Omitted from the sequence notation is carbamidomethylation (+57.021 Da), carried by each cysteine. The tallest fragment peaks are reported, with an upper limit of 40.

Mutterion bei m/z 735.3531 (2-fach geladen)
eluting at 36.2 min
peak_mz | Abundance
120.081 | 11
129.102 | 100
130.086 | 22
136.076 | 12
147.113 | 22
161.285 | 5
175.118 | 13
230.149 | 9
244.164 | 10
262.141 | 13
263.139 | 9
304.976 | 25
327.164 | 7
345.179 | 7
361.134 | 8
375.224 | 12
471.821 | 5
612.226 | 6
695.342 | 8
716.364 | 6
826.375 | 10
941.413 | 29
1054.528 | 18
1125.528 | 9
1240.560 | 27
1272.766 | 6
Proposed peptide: TKDAIDMYTQAGR [firm]
Modified residues: none
Formula: C61H100N18O22S
Mass error: -4.3 ppm
Matched intensity: 32%
Bonds covered: 6 of 12
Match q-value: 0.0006
Protein match: Intraflagellar transport protein 172 homolog (Ift172, Q6VH22)
Location: 941-953
Ion assignments: imm. Y = 136.076, y1+ = 175.118, b2+ = 230.149, b3-H2O+ = 327.164, b3+ = 345.179, y6+ = 695.342, y7+ = 826.375, y8+ = 941.413, y10+ = 1125.528, y11+ = 1240.560

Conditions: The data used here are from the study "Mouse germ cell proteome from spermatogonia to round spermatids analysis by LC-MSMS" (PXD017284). The sample was sourced from Mus musculus. Experimental condition: material: male germ cells; fraction: fraction 2. Proteins were subjected to digestion with trypsin. Mass spectrometer Q Exactive HF, fragmentation HCD.